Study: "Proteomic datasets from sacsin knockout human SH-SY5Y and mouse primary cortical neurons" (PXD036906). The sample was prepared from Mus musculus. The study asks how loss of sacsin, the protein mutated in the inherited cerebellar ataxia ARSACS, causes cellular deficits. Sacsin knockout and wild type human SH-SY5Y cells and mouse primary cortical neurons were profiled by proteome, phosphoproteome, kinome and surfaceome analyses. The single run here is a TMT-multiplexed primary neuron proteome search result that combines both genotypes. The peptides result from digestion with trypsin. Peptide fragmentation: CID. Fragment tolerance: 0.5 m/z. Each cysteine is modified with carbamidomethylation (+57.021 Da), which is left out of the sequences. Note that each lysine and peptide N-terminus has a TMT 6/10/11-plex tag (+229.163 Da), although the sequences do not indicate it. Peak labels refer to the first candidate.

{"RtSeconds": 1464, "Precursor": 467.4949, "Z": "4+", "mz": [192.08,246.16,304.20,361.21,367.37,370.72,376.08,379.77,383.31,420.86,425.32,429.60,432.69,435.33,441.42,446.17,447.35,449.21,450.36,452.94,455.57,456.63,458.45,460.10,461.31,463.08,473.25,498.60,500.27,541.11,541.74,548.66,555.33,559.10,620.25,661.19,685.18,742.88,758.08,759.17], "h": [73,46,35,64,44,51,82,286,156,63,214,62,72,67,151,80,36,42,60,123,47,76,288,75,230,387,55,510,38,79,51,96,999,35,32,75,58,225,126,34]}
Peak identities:
246.16: y2 +AR
383.31: y3 +H
661.19: y5 +YD
379.77: y6++ +P
500.27: b2 +NR
425.32: b5++ +HPD
498.60: b6++ +F
555.33: b7++ +L
742.88: b10++ +PYD
463.08: parent-H2O++++
Possible identities:
* NRHPDFLPYDHAR	0.99
Modified residues: only the fixed ones | Chemical formula: C81[13C]4H124N25[15N]O22 | Theoretical neutral mass: 1865.9488 Da | Error: +0.9 ppm | Matched intensity: 55% | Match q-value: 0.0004 | Taxon: Mus musculus | Order not shown by the fragments: N1-R2, H3-D5, Y9-D10, A12-R13